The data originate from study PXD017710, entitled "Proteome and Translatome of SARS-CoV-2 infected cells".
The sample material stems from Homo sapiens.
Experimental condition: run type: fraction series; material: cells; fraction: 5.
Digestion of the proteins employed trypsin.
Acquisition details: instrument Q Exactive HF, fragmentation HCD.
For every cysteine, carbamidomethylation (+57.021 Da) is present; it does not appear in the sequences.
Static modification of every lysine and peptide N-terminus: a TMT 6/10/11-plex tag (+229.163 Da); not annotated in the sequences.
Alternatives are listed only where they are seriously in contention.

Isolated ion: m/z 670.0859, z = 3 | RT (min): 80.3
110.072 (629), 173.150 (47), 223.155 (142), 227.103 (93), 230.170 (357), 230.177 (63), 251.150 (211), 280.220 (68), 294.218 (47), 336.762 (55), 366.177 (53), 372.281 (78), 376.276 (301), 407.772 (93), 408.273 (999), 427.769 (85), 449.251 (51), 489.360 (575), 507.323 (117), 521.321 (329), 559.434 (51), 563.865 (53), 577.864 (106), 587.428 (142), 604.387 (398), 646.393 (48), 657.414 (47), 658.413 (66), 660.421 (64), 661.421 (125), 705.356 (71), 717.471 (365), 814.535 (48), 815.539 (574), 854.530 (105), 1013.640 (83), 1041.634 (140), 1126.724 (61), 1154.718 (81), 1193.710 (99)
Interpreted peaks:
376.276 y_1
489.360 y_2
604.387 y_3
717.471 y_4
854.530 y_5
427.769 y_5++
1193.710 y_8
587.428 b_1
294.218 b_1++
815.539 b_3
408.273 b_3++
1041.634 b_5
521.321 b_5++
1154.718 b_6
577.864 b_6++
646.393 b_7++
559.434 a_1
1013.640 a_5
1126.724 a_6
223.155 internal LH-CO
227.103 internal PE
251.150 internal LH
366.177 internal HLD
705.356 internal PELHLD
110.072 imm H
230.170 intact tag
Sequences that fit:
* KLDPELHLDIK: 99%
Error: +1.1 ppm | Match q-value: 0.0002 | Protein's organism: Homo sapiens | Precursor neutral mass: 2007.236 Da